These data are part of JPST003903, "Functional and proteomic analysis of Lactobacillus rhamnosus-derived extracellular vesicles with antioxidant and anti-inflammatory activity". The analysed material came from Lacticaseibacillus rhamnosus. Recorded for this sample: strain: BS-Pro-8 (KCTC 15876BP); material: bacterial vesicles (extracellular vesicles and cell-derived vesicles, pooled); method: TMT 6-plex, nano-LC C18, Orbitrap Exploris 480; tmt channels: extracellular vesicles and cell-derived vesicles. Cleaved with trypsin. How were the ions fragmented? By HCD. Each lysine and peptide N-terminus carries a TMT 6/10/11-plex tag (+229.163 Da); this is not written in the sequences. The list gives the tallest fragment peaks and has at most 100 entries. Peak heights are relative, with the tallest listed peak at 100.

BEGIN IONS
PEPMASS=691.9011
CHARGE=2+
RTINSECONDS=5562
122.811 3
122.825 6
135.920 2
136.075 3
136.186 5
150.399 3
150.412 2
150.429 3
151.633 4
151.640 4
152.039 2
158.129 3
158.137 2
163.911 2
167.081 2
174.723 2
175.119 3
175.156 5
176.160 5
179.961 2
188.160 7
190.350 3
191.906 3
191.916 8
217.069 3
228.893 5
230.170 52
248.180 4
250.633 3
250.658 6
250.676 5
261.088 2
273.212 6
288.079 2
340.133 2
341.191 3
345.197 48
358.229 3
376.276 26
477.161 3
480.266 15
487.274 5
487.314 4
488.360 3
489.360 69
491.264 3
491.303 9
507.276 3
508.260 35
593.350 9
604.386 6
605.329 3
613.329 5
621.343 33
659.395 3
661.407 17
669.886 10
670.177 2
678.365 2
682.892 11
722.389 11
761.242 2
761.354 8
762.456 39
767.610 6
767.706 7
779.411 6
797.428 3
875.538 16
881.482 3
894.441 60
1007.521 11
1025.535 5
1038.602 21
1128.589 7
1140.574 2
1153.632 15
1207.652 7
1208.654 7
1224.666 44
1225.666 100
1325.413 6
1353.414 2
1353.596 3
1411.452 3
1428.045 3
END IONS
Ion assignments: 376.276: y1; 489.360: y2; 604.386: y3; 661.407: y4; 762.456: y5; 875.538: y6; 1038.602: y7; 345.197: b1; 508.260: b2; 621.343: b3; 722.389: b4; 779.411: b5; 894.441: b6; 1007.521: b7; 480.266: a2; 593.350: a3; 682.892: prec-H2O^2; 136.075: imm(Y); 230.170: whole tag
Proposed peptide: DYITGDLK - almost certain, 99%
Modifications: only the fixed ones | Chemical formula: C57[13C]8H105N11[15N]2O19 | Precursor neutral mass: 1381.788 Da | Order not shown by the fragments: none